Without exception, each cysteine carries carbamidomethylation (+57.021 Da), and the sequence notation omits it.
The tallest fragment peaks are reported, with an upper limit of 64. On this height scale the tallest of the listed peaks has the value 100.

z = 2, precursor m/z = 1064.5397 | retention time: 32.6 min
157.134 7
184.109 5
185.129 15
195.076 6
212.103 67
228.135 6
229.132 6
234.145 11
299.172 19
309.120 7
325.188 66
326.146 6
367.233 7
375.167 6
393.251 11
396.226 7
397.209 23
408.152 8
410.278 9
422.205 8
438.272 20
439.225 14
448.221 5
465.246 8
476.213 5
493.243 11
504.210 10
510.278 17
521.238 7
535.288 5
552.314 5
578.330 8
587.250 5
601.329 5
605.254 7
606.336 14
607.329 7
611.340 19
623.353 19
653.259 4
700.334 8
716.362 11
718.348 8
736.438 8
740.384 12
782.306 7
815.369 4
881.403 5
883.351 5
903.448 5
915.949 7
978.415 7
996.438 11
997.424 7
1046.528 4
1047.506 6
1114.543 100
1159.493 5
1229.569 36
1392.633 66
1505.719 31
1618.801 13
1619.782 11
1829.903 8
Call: LANPNLIYDPNYETIYSK, 99%
PTMs: none; Elemental formula: C98H146N22O31; Theoretical neutral mass: 2127.0524 Da; Precursor mass error: +5.8 ppm; Matched intensity: 69%; Cleavages seen: 12 of 17; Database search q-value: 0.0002; Precursor neutral mass: 2127.065 Da; Order not fixed by the main ion series: L1-A2, N5-L6, P10-N11, T14-I15, S17-K18
Identified fragments:
157.134 7 a2+
184.109 5 int(NP-CO)
185.129 15 b2+
195.076 6 n/a
212.103 67 int(NP)
228.135 6 int(NL)
229.132 6 n/a
234.145 11 y2+
299.172 19 b3+
309.120 7 n/a
325.188 66 int(PNL)
326.146 6 int(NPN)
367.233 7 n/a
375.167 6 int(PNY)
393.251 11 n/a
396.226 7 b4+
397.209 23 y3+
408.152 8 n/a
410.278 9 n/a
422.205 8 n/a
438.272 20 int(PNLI)
439.225 14 n/a
448.221 5 n/a
465.246 8 n/a
476.213 5 n/a
493.243 11 b5-NH3+
504.210 10 int(PNYE)
510.278 17 n/a
521.238 7 n/a
535.288 5 n/a
552.314 5 n/a
578.330 8 n/a
587.250 5 n/a
601.329 5 n/a
605.254 7 int(PNYET)
606.336 14 n/a
607.329 7 n/a
611.340 19 y5+
623.353 19 b6+
653.259 4 n/a
700.334 8 n/a
716.362 11 int(PNLIYD)
718.348 8 int(PNYETI)
736.438 8 b7+
740.384 12 y6+
782.306 7 n/a
815.369 4 n/a
881.403 5 n/a
883.351 5 n/a
903.448 5 y7+
915.949 7 n/a
978.415 7 n/a
996.438 11 n/a
997.424 7 n/a
1046.528 4 n/a
1047.506 6 n/a
1114.543 100 y9+
1159.493 5 n/a
1229.569 36 y10+
1392.633 66 y11+
1505.719 31 y12+
1618.801 13 n/a
1619.782 11 n/a
1829.903 8 y15+

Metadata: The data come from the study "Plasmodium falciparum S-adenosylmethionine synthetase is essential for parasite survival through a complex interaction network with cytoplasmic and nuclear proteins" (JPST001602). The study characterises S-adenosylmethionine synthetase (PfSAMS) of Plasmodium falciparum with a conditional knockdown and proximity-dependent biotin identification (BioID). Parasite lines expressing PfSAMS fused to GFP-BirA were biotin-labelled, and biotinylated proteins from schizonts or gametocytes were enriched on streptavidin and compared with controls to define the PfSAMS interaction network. Sample conditions: organism: Plasmodium falciparum; strain: NF54; extract: streptavidin pull-down of biotinylated proteins; method: nanoLC-MS/MS Orbitrap Exploris 480 DDA positive mode. Enzyme: trypsin. Fragmentation used: HCD.